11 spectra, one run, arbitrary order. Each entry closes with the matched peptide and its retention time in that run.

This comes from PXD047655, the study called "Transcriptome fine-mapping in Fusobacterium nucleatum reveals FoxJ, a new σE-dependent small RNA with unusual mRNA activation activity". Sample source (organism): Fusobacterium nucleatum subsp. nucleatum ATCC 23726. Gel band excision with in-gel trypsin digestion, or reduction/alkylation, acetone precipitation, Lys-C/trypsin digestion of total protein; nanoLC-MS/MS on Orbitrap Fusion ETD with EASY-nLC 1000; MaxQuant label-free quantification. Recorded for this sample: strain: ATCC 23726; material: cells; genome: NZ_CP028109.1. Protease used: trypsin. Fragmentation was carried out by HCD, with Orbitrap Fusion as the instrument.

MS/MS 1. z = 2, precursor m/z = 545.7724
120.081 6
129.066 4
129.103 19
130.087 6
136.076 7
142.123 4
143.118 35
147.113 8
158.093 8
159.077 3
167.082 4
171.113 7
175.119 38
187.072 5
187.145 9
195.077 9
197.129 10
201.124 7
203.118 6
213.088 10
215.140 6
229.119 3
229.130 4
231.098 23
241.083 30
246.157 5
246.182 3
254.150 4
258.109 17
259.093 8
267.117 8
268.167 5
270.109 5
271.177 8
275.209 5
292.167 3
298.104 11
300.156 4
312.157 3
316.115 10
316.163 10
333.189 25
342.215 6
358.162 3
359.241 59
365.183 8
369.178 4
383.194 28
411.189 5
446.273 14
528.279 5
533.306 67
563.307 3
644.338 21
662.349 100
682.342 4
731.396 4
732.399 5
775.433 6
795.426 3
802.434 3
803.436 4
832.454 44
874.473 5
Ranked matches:
- EEGIESISAR - 99%
Peak identities: int(GI-CO) at 143.118; y1-NH3 at 158.093; int(SA) at 159.077; int(GI) at 171.113; y1 at 175.119; int(EG) at 187.072; int(SI) at 201.124; y2-NH3 at 229.130; a2 at 231.098; b2-H2O at 241.083; y2 at 246.157; b2 at 259.093; b3-H2O at 298.104; int(EGI) at 300.156; b3 at 316.115; y3-NH3 at 316.163; y3 at 333.189; b4-H2O at 411.189; y4 at 446.273; y5 at 533.306; y6-H2O at 644.338; y6 at 662.349; y7 at 775.433; y8 at 832.454
RT: 53.0 min

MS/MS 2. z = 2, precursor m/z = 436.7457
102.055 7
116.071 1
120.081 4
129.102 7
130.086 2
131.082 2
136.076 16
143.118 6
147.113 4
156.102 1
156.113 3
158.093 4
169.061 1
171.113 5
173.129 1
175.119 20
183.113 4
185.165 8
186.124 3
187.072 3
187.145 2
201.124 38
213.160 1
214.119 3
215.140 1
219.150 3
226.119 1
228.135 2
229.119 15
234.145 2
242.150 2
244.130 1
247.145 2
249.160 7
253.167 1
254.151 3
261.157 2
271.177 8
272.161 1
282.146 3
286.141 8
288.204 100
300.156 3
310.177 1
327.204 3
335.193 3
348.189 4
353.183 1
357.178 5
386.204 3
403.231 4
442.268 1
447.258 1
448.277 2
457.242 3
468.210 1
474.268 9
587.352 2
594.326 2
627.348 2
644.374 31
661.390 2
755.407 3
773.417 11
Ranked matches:
- VEGIADIR - 99%
Peak identities: imm E at 102.055; int(GI-CO) at 143.118; y1-NH3 at 158.093; int(EG-H2O) at 169.061; int(GI) at 171.113; y1 at 175.119; int(EG) at 187.072; a2 at 201.124; b2 at 229.119; int(GIA) at 242.150; y2-NH3 at 271.177; int(EGI-H2O) at 282.146; b3 at 286.141; y2 at 288.204; int(EGI) at 300.156; int(GIAD) at 357.178; y3-NH3 at 386.204; y3 at 403.231; y4-NH3 at 457.242; y4 at 474.268; y5 at 587.352; y6-NH3 at 627.348; y6 at 644.374; y7-H2O at 755.407; y7 at 773.417
Likely interfering peptide: VINVLTSK, charge 2, m/z 437.27; its peaks: y1 at 147.113; b2 at 213.160; y2 at 234.145; b3 at 327.204; y3 at 335.193; y4 at 448.277; y6 at 661.390
RT: 58.3 min

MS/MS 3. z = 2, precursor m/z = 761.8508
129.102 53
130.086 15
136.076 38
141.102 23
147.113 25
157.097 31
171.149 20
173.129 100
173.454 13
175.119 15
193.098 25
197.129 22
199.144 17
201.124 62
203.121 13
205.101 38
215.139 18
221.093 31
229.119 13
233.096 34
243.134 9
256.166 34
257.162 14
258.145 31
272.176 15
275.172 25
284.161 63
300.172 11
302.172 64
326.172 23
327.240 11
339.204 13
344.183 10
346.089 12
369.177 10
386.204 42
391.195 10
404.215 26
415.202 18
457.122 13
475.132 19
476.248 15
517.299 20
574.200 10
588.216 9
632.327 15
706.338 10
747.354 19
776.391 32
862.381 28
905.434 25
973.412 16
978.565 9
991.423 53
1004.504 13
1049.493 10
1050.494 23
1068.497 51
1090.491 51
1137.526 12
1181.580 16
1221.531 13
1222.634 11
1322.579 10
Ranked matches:
- SLTMVEDDDIEQK - 99%
Peak identities: y1-H2O at 129.102; y1-NH3 at 130.086; y1 at 147.113; a2 at 173.129; int(LT-H2O) at 197.129; b2 at 201.124; int(TM-CO) at 205.101; int(LT) at 215.139; int(VE) at 229.119; int(TM) at 233.096; int(IE) at 243.134; y2-H2O at 257.162; y2-NH3 at 258.145; y2 at 275.172; b3-H2O at 284.161; b3 at 302.172; int(DDD) at 346.089; y3-H2O at 386.204; y3 at 404.215; b4-H2O at 415.202; int(EDDD) at 475.132; y4 at 517.299; y5 at 632.327; y6 at 747.354; y7 at 862.381; y8-H2O at 973.412; y8 at 991.423; y9 at 1090.491; y10 at 1221.531; y11 at 1322.579
RT: 66.1 min

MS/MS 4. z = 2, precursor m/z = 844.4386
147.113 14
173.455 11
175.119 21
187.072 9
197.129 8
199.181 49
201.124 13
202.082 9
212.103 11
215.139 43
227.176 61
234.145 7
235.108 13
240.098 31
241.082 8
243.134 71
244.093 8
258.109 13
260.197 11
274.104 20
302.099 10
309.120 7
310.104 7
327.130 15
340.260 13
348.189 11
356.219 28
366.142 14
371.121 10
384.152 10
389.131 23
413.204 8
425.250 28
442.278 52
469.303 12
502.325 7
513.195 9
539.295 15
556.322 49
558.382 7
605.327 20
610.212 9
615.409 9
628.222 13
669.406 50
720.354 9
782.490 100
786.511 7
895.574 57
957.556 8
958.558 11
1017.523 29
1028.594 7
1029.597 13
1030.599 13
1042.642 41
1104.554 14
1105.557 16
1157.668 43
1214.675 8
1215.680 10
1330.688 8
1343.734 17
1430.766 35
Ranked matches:
- EQSGEDFIIINPGIR - 99%
Peak identities: y1 at 175.119; int(GE) at 187.072; int(II-CO) at 199.181; int(NP) at 212.103; int(II) at 227.176; b2-H2O at 240.098; b2-NH3 at 241.082; b2 at 258.109; int(SGE) at 274.104; int(GED) at 302.099; b3-H2O at 327.130; int(III) at 340.260; b4-H2O at 384.152; int(SGED) at 389.131; y4-NH3 at 425.250; y4 at 442.278; b5-H2O at 513.195; y5-NH3 at 539.295; y5 at 556.322; b6-H2O at 628.222; y6 at 669.406; y7 at 782.490; y8 at 895.574; y9 at 1042.642; y10 at 1157.668; y12 at 1343.734; y13 at 1430.766
RT: 97.8 min

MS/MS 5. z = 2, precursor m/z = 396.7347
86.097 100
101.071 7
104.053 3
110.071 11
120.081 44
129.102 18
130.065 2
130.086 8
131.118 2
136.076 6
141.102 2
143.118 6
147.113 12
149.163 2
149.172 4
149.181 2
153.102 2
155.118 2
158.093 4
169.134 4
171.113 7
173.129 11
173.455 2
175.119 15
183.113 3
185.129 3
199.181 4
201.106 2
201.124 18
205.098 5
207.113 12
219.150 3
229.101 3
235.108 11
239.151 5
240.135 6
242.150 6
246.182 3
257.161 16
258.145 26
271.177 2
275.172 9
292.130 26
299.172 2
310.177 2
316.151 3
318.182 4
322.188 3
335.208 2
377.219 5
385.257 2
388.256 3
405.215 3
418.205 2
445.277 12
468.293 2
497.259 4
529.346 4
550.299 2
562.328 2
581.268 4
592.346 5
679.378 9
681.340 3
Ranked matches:
- ISFGLQK - 99%
Peak identities: imm L/I at 86.097; imm Q at 101.071; imm F at 120.081; y1-H2O at 129.102; y1-NH3 at 130.086; int(GL-CO) at 143.118; y1 at 147.113; int(GL) at 171.113; a2 at 173.129; b2-H2O at 183.113; b2 at 201.124; int(FG) at 205.098; int(SF-CO) at 207.113; int(SF) at 235.108; int(LQ) at 242.150; y2-H2O at 257.161; y2-NH3 at 258.145; y2 at 275.172; int(SFG) at 292.130; int(GLQ) at 299.172; int(FGL) at 318.182; a4 at 377.219; y3 at 388.256; b4 at 405.215; y4 at 445.277; y5 at 592.346; y6 at 679.378
RT: 66.1 min

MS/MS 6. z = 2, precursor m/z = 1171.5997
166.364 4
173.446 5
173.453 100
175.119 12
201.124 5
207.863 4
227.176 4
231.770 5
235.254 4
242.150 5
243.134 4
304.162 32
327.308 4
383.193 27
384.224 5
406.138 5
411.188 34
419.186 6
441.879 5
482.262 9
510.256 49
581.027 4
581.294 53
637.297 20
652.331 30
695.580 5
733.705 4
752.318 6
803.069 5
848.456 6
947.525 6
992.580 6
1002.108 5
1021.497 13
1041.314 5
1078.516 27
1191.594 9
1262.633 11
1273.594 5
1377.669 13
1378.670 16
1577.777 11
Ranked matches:
- [-17.0265]-QADIVAALTVDALGGIVDAFDER - 99%
Peak identities: y1 at 175.119; int(TV) at 201.124; int(VAA) at 242.150; y2 at 304.162; a4 at 383.193; b4 at 411.188; y3 at 419.186; a5 at 482.262; b5 at 510.256; b6 at 581.294; y5 at 637.297; b7 at 652.331; y6 at 752.318; b9-H2O at 848.456; b10-H2O at 947.525; y9 at 1021.497; y10 at 1078.516; y11 at 1191.594; y12 at 1262.633; y13 at 1377.669; y13+i at 1378.670; y15 at 1577.777
RT: 136.9 min

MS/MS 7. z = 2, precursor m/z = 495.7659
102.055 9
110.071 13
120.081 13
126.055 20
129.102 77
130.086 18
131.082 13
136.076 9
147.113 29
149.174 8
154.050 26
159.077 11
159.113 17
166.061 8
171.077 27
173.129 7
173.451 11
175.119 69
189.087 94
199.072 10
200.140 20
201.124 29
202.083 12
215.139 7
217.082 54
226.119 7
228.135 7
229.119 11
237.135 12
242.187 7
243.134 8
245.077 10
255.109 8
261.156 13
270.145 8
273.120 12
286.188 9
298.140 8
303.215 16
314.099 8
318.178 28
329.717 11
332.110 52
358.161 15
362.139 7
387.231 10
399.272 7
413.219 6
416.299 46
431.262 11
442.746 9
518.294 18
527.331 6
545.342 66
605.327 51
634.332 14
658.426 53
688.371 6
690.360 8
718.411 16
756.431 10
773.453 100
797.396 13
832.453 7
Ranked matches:
- ASNLSSLGNK - 99%
Peak identities: y1-H2O at 129.102; y1-NH3 at 130.086; a2 at 131.082; y1 at 147.113; b2 at 159.077; b3-H2O at 255.109; y2 at 261.156; b3 at 273.120; y3 at 318.178; y4 at 431.262; y5 at 518.294; y6 at 605.327; y7 at 718.411; y8 at 832.453
Likely interfering peptide: SEDLELKR, charge 2, m/z 495.27; its peaks: y1 at 175.119; b2 at 217.082; y2 at 303.215; b3 at 332.110; y3 at 416.299; y4 at 545.342; y5 at 658.426; y6 at 773.453
RT: 40.5 min

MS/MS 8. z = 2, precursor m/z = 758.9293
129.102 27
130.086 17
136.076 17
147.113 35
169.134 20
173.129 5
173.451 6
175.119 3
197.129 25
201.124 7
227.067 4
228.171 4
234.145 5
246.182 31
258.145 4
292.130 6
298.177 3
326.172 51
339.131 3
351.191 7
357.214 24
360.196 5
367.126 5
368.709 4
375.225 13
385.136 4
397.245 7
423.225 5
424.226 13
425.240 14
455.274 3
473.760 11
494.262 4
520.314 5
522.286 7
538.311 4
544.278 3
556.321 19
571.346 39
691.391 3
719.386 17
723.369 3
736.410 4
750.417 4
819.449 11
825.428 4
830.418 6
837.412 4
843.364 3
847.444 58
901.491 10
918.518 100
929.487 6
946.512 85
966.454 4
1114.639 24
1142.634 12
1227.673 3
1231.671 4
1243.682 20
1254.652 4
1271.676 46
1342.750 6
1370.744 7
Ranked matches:
- RIGGATYQVPVEVK - 99%
Peak identities: y1-H2O at 129.102; y1-NH3 at 130.086; imm Y at 136.076; y1 at 147.113; int(VP-CO) at 169.134; int(VP) at 197.129; y2-H2O at 228.171; y2 at 246.182; int(YQ) at 292.130; int(PVE) at 326.172; b7-H2O(2+) at 351.191; y3-H2O at 357.214; b7(2+) at 360.196; y3 at 375.225; b8(2+) at 424.226; int(VPVE) at 425.240; b5 at 455.274; b9(2+) at 473.760; b10(2+) at 522.286; b6-H2O at 538.311; b6 at 556.321; y5 at 571.346; a7 at 691.391; b7 at 719.386; precursor-NH3(2+) at 750.417; a8 at 819.449; b8-NH3 at 830.418; b8 at 847.444; a9 at 918.518; b9-NH3 at 929.487; b9 at 946.512; a11 at 1114.639; b11 at 1142.634; a12 at 1243.682; b12-NH3 at 1254.652; b12 at 1271.676; y13-H2O at 1342.750; b13 at 1370.744
RT: 64.2 min

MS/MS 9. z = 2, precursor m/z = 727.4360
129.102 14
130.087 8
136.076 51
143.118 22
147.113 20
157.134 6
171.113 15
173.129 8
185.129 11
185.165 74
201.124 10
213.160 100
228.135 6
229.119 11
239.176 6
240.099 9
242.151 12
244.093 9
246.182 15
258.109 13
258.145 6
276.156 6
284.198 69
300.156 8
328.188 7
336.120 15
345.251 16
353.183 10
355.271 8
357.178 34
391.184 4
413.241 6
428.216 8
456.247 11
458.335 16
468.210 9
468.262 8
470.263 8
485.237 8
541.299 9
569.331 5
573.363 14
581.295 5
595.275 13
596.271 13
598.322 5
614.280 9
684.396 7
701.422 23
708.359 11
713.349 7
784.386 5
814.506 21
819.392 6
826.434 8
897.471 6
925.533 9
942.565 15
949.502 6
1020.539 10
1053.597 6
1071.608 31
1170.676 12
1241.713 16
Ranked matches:
- VLAVEQIQDIVVK - 99%
Peak identities: y1-H2O at 129.102; y1-NH3 at 130.087; int(AV-CO) at 143.118; y1 at 147.113; int(LA-CO) at 157.134; int(AV) at 171.113; int(LA) at 185.129; a2 at 185.165; int(VE-CO) at 201.124; b2 at 213.160; int(VE) at 229.119; int(EQ-H2O) at 240.099; int(QI) at 242.151; int(QD) at 244.093; y2 at 246.182; int(EQ) at 258.109; b3 at 284.198; int(AVE) at 300.156; int(DIV) at 328.188; y3 at 345.251; int(VEQ) at 357.178; int(LAVE) at 413.241; int(AVEQ) at 428.216; int(QDIV) at 456.247; y4 at 458.335; int(VEQI) at 470.263; int(QIQD) at 485.237; y5 at 573.363; y6-NH3 at 684.396; y6 at 701.422; y7 at 814.506; y8-NH3 at 925.533; y8 at 942.565; y9-H2O at 1053.597; y9 at 1071.608; y10 at 1170.676; y11 at 1241.713
Likely interfering peptide: DGYVALQLGFDEK, charge 2, m/z 727.86; its peaks: y2 at 276.156; b3 at 336.120; y3 at 391.184; y5 at 595.275; y6 at 708.359; y8 at 949.502; y9 at 1020.539
RT: 100.3 min

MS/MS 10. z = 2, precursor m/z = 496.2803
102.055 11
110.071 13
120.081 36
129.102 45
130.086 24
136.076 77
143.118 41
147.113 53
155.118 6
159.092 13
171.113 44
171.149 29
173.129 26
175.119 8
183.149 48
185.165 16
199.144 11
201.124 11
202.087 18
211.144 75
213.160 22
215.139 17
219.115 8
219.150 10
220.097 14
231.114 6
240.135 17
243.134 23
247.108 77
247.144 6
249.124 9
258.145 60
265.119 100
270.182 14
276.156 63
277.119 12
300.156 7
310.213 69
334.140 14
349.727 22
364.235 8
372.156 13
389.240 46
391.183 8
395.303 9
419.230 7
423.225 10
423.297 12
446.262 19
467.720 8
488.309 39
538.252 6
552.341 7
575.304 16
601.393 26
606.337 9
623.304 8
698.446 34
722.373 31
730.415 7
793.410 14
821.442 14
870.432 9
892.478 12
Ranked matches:
- VAVFEGIEK - 90%
Peak identities: imm E at 102.055; imm F at 120.081; y1-H2O at 129.102; y1-NH3 at 130.086; a2 at 143.118; y1 at 147.113; b2 at 171.113; y2-H2O at 258.145; b3 at 270.182; y2 at 276.156; int(EGI) at 300.156; int(FEG) at 334.140; y3 at 389.240; y4 at 446.262; y5 at 575.304; y6 at 722.373; y7 at 821.442; y8 at 892.478
Likely interfering peptide: LIHQNVLEFDEK, charge 3, m/z 495.60; its peaks: b3 at 364.235; y3 at 391.183; y4 at 538.252; b5 at 606.337
RT: 69.4 min

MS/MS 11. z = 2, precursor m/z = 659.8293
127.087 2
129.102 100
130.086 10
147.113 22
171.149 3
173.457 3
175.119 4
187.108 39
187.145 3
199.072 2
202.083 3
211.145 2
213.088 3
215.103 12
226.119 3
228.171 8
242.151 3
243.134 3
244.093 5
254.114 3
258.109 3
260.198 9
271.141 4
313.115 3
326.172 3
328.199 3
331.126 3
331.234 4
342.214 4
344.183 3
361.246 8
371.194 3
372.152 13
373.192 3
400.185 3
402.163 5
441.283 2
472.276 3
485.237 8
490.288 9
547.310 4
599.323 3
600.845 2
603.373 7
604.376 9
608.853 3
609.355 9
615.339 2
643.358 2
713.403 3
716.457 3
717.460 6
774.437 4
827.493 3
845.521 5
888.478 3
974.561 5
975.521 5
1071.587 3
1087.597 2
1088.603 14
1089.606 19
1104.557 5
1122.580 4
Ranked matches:
- DVESNINSEAIK - 99%
Peak identities: y1-H2O at 129.102; y1-NH3 at 130.086; y1 at 147.113; a2 at 187.108; b2 at 215.103; y2 at 260.198; int(ESN-H2O) at 313.115; int(ESN) at 331.126; y3 at 331.234; int(NSEA) at 402.163; y5 at 547.310; y7 at 774.437; y8 at 888.478; y9 at 975.521; y10 at 1104.557
RT: 56.7 min